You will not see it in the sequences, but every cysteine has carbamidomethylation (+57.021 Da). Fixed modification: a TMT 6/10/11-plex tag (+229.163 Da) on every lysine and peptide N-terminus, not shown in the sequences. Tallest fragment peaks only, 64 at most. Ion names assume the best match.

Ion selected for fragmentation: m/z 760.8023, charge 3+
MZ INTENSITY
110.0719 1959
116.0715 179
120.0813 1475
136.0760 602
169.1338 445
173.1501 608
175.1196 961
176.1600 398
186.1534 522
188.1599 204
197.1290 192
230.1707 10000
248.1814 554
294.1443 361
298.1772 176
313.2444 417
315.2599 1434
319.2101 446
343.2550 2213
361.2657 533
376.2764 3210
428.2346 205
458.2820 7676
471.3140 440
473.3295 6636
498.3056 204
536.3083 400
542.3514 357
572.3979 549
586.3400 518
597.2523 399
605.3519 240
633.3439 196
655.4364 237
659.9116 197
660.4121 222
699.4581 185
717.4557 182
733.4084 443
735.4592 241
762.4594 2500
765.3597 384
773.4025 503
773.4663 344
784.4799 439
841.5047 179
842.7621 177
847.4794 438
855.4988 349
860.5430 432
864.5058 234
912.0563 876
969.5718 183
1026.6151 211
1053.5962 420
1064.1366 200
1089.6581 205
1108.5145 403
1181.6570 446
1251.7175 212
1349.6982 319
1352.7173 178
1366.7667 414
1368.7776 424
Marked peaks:
ion	m/z
y1+	376.2764
y2+	473.3295
y3+	572.3979
y4+	735.4592
y5+	864.5058
y8++	717.4557
y11++	912.0563
y12++	969.5718
b1+	343.2550
b2+	458.2820
b3+	605.3519
b5+	847.4794
b9++	773.4663
a1+	315.2599
int VP-CO	169.1338
int VP	197.1290
int EIKV	699.4581
Imm-F	120.0813
Imm-Y	136.0760
tag ion	230.1707
First choice: LN(+0.98)FLEIKVEYVPK
Est. probability: 99%
Modifications: deamidation on N2
Calculated mass: 2279.3749 Da
Bond coverage: 9 of 12
From protein: Myosin-binding protein C, fast-type (Mybpc2, Q5XKE0)
Protein positions: 518-530
Species: Mus musculus
Measured neutral mass: 2279.385 Da

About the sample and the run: The sample material stems from Mus musculus. Conditions of this sample: strain: C57BL/6 background; material: tibialis anterior muscle; health: mixed: healthy and Duchenne muscular dystrophy models; time: 16 weeks of age; multiplexed genotypes: wild type, mdx, mdx52 (3 mice each); fraction: IEF fraction 54. Cleavage enzyme: trypsin. The spectra come from Q Exactive, and fragmentation was by HCD.